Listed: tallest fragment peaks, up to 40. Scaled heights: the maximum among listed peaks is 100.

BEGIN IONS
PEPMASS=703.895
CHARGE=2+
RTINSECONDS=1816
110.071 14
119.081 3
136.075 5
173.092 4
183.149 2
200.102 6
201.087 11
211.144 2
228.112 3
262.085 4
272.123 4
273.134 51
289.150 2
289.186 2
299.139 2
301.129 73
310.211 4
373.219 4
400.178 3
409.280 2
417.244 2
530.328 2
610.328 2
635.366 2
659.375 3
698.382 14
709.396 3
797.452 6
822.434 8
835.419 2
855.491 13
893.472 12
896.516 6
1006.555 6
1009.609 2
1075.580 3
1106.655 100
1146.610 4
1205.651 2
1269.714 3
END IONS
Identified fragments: y3 = 373.219, y6 = 698.382, y7 = 797.452, y8 = 896.516, y9 = 1009.609, y10 = 1106.655, y11 = 1269.714, y11²⁺ = 635.366, b2 = 301.129, b5 = 610.328, b6 = 709.396, a2 = 273.134, internal-PI-CO = 183.149, internal-PI = 211.144, internal-PIV = 310.211, internal-PIVV = 409.280, Imm-H = 110.071, Imm-Y = 136.075
Top hit: HYPIVVPVEPTR
Conf.: 99%
Modifications: none
Formula: C66H103N17O17
Intensity explained: 75%
Cleavages seen: 7 of 11
Species: Nezara viridula
Measured neutral mass: 1405.775 Da
Order taken from the database: P7-E9, P10-R12

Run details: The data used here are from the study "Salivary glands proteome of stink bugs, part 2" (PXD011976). The sample material stems from Nezara viridula. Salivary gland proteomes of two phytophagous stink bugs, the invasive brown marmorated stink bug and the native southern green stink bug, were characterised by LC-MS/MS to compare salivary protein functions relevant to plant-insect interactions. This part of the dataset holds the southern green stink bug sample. The sample: material: salivary glands; sex and stage: mature female; extract: soluble protein extract, trypsin digest. The protein sample was treated with trypsin for digestion. Acquired on Q Exactive Plus.